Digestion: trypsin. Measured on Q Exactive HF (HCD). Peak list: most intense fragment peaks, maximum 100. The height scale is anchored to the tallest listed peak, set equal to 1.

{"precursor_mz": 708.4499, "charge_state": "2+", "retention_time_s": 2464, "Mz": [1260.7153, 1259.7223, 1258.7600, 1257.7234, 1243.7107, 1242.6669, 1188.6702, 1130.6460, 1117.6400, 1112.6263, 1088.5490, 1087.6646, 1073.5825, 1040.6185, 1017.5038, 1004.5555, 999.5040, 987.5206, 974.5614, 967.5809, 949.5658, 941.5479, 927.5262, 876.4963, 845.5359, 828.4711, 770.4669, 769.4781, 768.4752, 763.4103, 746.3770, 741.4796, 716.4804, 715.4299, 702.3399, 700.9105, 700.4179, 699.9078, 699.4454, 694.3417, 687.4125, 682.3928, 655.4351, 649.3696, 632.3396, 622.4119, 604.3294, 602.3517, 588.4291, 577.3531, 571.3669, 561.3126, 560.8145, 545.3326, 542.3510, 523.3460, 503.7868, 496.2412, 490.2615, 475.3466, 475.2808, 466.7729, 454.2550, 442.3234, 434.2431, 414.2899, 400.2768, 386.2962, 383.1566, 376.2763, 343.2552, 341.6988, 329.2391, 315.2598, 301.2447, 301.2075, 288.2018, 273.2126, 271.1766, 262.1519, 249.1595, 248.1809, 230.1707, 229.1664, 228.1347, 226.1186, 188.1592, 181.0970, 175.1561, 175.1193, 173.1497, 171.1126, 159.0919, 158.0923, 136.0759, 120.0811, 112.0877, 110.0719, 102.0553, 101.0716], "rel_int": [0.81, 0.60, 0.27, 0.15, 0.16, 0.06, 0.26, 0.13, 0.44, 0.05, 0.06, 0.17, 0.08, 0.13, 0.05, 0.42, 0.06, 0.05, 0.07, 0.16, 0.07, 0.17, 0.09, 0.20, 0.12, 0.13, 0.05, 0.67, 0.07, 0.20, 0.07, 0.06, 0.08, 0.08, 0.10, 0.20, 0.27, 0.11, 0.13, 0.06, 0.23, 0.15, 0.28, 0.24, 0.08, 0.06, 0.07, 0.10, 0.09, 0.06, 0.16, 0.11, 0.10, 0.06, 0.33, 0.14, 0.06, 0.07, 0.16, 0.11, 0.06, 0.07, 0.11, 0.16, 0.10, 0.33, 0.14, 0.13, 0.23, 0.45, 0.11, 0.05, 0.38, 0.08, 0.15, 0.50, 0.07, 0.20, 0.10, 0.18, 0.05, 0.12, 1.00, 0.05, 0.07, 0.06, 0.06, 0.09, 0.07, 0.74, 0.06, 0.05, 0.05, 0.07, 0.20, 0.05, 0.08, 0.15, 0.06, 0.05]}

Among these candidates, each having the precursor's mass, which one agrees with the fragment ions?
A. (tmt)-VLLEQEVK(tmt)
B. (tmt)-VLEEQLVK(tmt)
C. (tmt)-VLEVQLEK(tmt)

B, peptide (tmt)-VLEEQLVK(tmt).

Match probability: 99%
Peak assignments:
101.0716 → immonium Q
102.0553 → immonium E
230.1707 → cleaved tag
301.2447 → a1
329.2391 → b1
376.2763 → y1
442.3234 → b2
475.3466 → y2
571.3669 → b3
588.4291 → y3
682.3928 → b4-H2O
699.4454 → precursor-H2O^2
700.4179 → b4
716.4804 → y4
828.4711 → b5
845.5359 → y5
941.5479 → b6
974.5614 → y6
1040.6185 → b7
1087.6646 → y7
Looks chimeric with: (tmt)-AIQLNPTYIR (2+, m/z 709.42): y1 175.1193, y2 288.2018, b2 414.2899, b3 542.3510, y5 649.3696, b4 655.4351, y6 763.4103, b5 769.4781, y7 876.4963, b7 967.5809, y8 1004.5555, y9 1117.6400, b8 1130.6460